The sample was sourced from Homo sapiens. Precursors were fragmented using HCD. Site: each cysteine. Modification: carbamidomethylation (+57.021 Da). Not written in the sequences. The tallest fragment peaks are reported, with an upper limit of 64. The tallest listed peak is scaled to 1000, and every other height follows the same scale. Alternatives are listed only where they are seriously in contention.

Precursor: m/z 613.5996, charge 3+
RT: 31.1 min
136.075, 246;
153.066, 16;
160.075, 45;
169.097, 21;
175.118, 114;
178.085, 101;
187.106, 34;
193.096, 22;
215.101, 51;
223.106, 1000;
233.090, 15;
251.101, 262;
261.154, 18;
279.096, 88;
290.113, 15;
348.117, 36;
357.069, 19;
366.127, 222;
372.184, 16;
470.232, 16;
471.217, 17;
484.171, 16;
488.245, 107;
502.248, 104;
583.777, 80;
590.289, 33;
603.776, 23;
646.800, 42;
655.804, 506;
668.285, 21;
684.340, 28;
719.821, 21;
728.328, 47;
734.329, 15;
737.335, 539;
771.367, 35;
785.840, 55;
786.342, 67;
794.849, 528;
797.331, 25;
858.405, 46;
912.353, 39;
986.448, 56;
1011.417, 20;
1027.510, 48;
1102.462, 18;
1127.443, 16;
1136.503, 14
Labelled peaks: a2+ (223.106); y14++ (737.335); y15++ (794.849); y13++ (655.804); b2+ (251.101); immonium Y (136.075); b3+ (366.127); y1+ (175.118); y4+ (488.245); y10++ (502.248); internal YD (279.096); y11++ (583.777); y15-NH3++ (786.342); y15-H2O++ (785.840); y14-H2O++ (728.328); y8-NH3+ (858.405); y13-H2O++ (646.800); b3-H2O+ (348.117); y7-NH3+ (771.367); y6-NH3+ (684.340); y12-NH3++ (603.776); y4-NH3+ (471.217); y4-H2O+ (470.232); b2-H2O+ (233.090)
Assignment: SYDYSGYGASSGRPSER, probability 90%
Chemical formula: C77H111N23O30; Calculated monoisotopic mass: 1837.7867 Da; Precursor error: -5.3 ppm; Matched intensity: 86%; Source protein: Alpha/beta hydrolase domain-containing protein 17A (ABHD17A, Q96GS6); Location: 144-160; Precursor neutral mass: 1837.777 Da